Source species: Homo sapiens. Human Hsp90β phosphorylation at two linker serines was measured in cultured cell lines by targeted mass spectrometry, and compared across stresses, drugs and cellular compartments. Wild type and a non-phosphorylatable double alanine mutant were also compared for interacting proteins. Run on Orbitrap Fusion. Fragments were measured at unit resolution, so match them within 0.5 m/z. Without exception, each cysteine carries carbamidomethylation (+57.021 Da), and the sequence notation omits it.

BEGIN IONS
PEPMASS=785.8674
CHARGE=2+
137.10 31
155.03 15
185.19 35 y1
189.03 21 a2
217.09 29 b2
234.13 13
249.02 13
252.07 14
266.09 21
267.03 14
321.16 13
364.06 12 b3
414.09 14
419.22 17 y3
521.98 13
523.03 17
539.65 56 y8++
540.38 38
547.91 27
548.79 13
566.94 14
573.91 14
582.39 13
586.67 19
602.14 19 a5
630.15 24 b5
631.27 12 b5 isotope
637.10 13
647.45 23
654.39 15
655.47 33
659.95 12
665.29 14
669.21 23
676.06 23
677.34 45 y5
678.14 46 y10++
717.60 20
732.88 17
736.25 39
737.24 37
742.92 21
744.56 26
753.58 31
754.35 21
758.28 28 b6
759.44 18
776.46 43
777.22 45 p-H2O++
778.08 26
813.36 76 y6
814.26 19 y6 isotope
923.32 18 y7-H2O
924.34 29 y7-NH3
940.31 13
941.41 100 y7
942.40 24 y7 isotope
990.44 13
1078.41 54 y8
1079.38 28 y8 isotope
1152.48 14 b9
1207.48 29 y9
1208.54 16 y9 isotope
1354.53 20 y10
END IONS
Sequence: SEFEHQK[+8.0142]EEYAR[+10.0083]
ID confidence: secure, 99%
Calculated monoisotopic mass: 1569.7179 Da
Precursor mass error: +1.5 ppm
Intensity explained: 51%
Protein match: Centrosomal protein of 83 kDa (CEP83, Q9Y592)
Neutral mass: 1569.720 Da
Order not shown by the fragments: S1-E2, Y10-A11